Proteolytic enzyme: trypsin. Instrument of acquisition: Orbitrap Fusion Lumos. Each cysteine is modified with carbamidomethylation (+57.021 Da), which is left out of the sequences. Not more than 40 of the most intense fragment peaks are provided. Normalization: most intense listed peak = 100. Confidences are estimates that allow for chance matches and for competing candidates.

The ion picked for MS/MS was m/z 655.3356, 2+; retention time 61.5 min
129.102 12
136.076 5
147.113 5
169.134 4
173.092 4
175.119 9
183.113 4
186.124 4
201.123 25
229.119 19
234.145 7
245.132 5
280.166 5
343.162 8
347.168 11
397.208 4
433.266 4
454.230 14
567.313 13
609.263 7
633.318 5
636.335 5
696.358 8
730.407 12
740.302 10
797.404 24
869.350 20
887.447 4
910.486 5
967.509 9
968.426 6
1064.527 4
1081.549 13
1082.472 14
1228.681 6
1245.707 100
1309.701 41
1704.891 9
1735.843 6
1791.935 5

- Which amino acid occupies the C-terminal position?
  Residue: lysine (K).

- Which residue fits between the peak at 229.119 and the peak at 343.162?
  A residue mass of 114.043, that of asparagine (N), matches the observed gap of 114.043.

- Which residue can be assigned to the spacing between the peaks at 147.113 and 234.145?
  Spacing 87.032 -> serine (S), residue mass 87.032.

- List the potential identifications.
  VENGLTELGYSK
Est. probability: 99%
Other candidates: none

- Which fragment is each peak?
  129.102: y1-H2O, 136.076: imm Y, 147.113: y1, 201.123: a2, 229.119: b2, 234.145: y2, 343.162: b3, 397.208: y3, 454.230: y4, 567.313: y5, 696.358: y6, 797.404: y7, 910.486: y8, 967.509: y9, 1064.527: y10-NH3, 1081.549: y10
Further peaks fit a co-eluting peptide: VENVEMFDGDR [z=2] - 175.119: y1, 347.168: y3, 609.263: y5, 740.302: y6, 869.350: y7